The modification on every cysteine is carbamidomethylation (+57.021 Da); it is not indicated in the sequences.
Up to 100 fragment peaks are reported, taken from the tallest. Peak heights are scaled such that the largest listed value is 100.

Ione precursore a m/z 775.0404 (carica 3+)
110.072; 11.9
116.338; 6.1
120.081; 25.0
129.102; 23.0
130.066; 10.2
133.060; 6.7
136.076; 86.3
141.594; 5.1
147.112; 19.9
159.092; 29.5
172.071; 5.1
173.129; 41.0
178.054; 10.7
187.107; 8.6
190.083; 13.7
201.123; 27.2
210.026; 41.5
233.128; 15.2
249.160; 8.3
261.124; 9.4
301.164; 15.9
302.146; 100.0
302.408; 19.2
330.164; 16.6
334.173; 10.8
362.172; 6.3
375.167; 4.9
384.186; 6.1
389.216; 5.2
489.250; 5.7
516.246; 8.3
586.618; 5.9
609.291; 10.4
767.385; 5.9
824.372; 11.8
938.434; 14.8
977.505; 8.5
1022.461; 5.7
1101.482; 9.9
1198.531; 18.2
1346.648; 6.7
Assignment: SLEWIGYIYPYNGGTGYNQK (confidence 99%)
Mods: none
Chemical formula: C109H151N25O32
Monoisotopic mass: 2322.0957 Da
Precursor error: +1.6 ppm
Bonds covered: 10 of 19
Annotated peaks: y1 147.112, y3 389.216, y5 609.291, y7^2 384.186, y9 938.434, y10 1101.482, y11 1198.531, b2 201.123, b3 330.164, b4 516.246, y1-18 129.102, a2 173.129, int. NG 172.071, int. YP-28 233.128, int. YP 261.124, int. IGY 334.173, int. PYN 375.167, imm(Y) 136.076, imm(W) 159.092

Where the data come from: The digesting enzyme was trypsin. The mass spectrometer used for acquisition was Orbitrap Fusion. The software merged each recognised isotope cluster into one peak at charge 1.